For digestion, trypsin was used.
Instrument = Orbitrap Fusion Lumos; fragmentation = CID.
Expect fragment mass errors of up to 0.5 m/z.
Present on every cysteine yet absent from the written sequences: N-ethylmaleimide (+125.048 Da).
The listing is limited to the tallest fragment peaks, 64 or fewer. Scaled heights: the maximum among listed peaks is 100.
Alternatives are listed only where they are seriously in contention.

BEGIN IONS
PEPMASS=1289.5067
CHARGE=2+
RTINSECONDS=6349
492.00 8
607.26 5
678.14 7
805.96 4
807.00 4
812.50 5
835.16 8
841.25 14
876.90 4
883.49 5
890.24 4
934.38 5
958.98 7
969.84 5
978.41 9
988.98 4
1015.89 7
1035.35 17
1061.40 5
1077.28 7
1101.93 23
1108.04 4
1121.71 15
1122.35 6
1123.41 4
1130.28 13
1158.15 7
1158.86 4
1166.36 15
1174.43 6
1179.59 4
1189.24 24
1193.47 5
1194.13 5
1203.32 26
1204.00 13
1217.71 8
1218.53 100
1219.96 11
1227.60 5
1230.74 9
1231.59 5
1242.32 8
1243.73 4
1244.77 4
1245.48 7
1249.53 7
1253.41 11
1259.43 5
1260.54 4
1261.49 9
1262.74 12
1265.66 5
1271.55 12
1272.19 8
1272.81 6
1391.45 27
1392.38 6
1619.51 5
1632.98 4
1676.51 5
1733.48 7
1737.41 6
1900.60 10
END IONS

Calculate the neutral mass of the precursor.
Neutral mass: 2576.999 Da; formula: (m/z − 1.00728) × 2.

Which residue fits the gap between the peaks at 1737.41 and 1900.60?
The peaks are 163.19 apart, matching tyrosine (Y) with residue mass 163.06.

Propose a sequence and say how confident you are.
CFPCGSGGCPQMGHYADRYPG (0.99)

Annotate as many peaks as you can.
y4+ at 492.00, y5+ at 607.26, y6+ at 678.14, y7+ at 841.25, y8+ at 978.41, y9+ at 1035.35, y19++ at 1101.93, y10+ at 1166.36, b19++ at 1203.32, y12+ at 1391.45, y12+ iso1 at 1392.38, y13+ at 1619.51, y14+ at 1676.51, y15+ at 1733.48, b14+ at 1737.41, b15+ at 1900.60

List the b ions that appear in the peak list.
b14, b15 and b19.

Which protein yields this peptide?
Pancreatic triacylglycerol lipase (Pnlip, Q6P8U6), residues 313 to 333.